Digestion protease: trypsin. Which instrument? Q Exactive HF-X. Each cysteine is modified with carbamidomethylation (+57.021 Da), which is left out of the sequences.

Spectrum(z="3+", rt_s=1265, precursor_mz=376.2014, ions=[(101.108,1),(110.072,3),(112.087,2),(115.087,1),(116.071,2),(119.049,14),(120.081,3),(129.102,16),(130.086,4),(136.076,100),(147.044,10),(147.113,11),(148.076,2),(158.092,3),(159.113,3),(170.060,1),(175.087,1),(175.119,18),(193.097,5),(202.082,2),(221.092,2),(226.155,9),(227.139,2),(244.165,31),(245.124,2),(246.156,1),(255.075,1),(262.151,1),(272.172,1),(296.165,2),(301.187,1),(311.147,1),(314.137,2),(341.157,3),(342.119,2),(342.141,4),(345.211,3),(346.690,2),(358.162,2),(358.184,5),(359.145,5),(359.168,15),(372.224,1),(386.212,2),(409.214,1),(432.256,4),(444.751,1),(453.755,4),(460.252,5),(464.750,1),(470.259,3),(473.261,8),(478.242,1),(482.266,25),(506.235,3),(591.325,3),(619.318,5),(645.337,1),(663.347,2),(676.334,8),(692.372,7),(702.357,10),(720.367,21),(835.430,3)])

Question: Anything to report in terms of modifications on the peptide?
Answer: None.

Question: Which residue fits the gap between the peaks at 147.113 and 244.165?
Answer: Gap: 97.052 | Match: proline (P) | Residue mass: 97.053

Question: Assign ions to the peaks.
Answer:
y1 147.11
y2 244.17
y3 345.21
y6²⁺ 372.22
y7²⁺ 453.76
y8²⁺ 482.27
b2 221.09
y1-H2O 129.10
y1-NH3 130.09
y2-H2O 226.16
y2-NH3 227.14
y7-H2O²⁺ 444.75
y8-H2O²⁺ 473.26
a2 193.10
internal GYRE 506.24
imm. K 101.11
imm. R-NH3 112.09
imm. Y 136.08

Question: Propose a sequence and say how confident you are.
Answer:
  YGYRELTPK (almost certain, 99%)